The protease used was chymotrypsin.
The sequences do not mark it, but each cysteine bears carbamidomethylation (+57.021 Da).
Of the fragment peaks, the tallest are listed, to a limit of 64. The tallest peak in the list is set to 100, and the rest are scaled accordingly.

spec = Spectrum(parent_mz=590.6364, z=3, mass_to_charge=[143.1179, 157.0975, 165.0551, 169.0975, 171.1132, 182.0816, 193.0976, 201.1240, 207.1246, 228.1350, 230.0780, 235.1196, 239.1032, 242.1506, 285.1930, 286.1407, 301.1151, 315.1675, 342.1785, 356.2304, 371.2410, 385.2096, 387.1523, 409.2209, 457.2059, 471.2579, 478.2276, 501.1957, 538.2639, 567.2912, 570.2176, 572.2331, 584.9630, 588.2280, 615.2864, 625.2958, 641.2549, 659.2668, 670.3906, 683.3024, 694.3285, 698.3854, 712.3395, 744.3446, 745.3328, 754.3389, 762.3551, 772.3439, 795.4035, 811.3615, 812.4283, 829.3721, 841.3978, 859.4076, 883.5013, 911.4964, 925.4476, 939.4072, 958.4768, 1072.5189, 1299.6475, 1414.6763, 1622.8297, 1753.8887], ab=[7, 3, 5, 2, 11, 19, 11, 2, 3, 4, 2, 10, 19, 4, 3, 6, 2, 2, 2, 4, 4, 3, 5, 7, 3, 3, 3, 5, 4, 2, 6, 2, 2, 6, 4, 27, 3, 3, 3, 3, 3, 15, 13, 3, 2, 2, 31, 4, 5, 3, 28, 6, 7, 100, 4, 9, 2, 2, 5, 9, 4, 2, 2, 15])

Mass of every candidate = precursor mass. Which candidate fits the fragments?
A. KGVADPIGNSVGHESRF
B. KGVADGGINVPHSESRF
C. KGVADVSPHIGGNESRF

Answer B: KGVADGGINVPHSESRF.

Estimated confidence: 99%
Ion assignments: 143.1179 internal VA-CO | 157.0975 internal GV | 169.0975 b2-NH3 | 171.1132 internal VA | 207.1246 internal PH-CO | 228.1350 internal IN | 230.0780 internal DGG | 235.1196 internal PH | 285.1930 b3 | 286.1407 internal VAD | 301.1151 internal ADGG | 342.1785 internal GGIN | 356.2304 b4 | 409.2209 y3 | 471.2579 b5 | 538.2639 y4 | 567.2912 b7-H2O | 584.9630 parent-NH3³⁺ | 625.2958 y5 | 670.3906 a8 | 694.3285 internal PHSESR | 698.3854 b8 | 744.3446 y6-H2O | 745.3328 y6-NH3 | 762.3551 y6 | 795.4035 b9-NH3 | 812.4283 b9 | 841.3978 y7-H2O | 859.4076 y7 | 883.5013 a10 | 911.4964 b10 | 958.4768 y8 | 1072.5189 y9 | 1299.6475 y12 | 1414.6763 y13